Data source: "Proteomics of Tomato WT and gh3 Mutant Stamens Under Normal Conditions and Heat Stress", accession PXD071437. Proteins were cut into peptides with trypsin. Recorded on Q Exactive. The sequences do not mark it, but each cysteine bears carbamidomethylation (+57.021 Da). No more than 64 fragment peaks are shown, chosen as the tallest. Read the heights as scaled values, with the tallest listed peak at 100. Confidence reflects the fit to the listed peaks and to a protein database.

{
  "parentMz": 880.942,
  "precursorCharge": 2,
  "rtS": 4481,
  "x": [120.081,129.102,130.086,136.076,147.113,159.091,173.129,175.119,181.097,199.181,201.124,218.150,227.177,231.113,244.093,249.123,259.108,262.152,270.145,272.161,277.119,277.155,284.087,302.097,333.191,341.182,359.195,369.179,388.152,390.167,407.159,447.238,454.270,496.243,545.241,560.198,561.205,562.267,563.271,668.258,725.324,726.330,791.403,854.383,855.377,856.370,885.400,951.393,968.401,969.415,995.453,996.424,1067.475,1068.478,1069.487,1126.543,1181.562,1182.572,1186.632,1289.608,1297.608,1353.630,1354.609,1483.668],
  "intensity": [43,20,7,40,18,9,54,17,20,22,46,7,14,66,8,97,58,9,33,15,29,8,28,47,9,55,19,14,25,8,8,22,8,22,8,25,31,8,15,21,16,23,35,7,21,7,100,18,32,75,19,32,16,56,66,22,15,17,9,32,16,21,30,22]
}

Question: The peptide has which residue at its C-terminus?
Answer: Lysine (K)

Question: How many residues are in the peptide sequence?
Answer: Its length is 15 residues.

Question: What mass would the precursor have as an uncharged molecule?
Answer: From (m/z − 1.00728) × 2 we get 1759.869 Da.

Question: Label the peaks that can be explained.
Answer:
- 129.102: y(1)-H2O
- 130.086: y(1)-NH3
- 136.076: immonium Y
- 147.113: y(1)
- 173.129: a(2)
- 201.124: b(2)
- 218.150: y(2)
- 270.145: b(3)-H2O
- 272.161: int(ISA)
- 341.182: b(4)-H2O
- 359.195: b(4)
- 390.167: int(PYE)
- 454.270: b(5)-H2O
- 496.243: y(4)
- 668.258: int(PYEYD)
- 885.400: y(7)
- 995.453: y(8)-H2O
- 996.424: y(8)-NH3
- 1126.543: y(9)
- 1289.608: y(10)

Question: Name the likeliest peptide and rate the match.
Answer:
  SISAIYLQPYEYDAK | 99%

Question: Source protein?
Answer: RRM domain-containing protein (LOC101259103, A0A3Q7IPR4), residues 557 to 571.

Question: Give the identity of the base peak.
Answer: The peak at m/z 885.400 comes from y(7), that is, the last 7 residues (PYEYDAK), charge 1+.

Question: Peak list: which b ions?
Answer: b2 and b4.

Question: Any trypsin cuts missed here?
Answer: No missed sites.